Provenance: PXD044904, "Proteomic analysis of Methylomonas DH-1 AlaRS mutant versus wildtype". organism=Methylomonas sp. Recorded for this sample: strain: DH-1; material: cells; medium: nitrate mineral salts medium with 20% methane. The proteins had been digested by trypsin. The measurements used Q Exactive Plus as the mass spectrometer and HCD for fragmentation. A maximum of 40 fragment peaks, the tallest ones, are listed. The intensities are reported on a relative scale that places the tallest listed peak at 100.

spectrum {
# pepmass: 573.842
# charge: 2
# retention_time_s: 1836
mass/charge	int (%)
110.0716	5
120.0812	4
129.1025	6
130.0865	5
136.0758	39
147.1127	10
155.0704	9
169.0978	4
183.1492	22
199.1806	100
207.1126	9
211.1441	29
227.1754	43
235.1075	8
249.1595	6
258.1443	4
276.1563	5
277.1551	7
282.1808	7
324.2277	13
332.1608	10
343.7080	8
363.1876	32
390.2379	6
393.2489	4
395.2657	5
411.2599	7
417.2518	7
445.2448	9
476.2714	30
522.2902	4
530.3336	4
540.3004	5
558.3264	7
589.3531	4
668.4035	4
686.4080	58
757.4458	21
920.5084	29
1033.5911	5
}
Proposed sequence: ILYAPIISEK
Estimated probability: 0.99
Could also be: none
PTMs: none; Formula: C55H91N11O15; Matched intensity: 94%; Bonds covered: 9 of 9; From protein: Large ribosomal subunit protein uL23 (rplW, A0A177NZX5); Position in protein: 11-20; Neutral mass: 1145.669 Da; Specificity: one end was not made by the enzyme; Residues whose order the peaks leave open: none
Marked peaks: {"147.1127": "y1", "276.1563": "y2", "363.1876": "y3", "476.2714": "y4", "589.3531": "y5", "686.4080": "y6", "343.7080": "y6(2+)", "757.4458": "y7", "920.5084": "y8", "1033.5911": "y9", "227.1754": "b2", "390.2379": "b3", "558.3264": "b5", "129.1025": "y1-H2O", "130.0865": "y1-NH3", "258.1443": "y2-H2O", "668.4035": "y6-H2O", "199.1806": "a2", "530.3336": "a5", "169.0978": "int AP", "183.1492": "int PI-CO", "207.1126": "int YA-CO", "211.1441": "int PI", "235.1075": "int YA", "249.1595": "int LY-CO", "277.1551": "int LY", "282.1808": "int API", "324.2277": "int PII", "332.1608": "int YAP", "395.2657": "int APII", "411.2599": "int PIIS", "445.2448": "int LYAP", "540.3004": "int PIISE", "136.0758": "immonium Y"}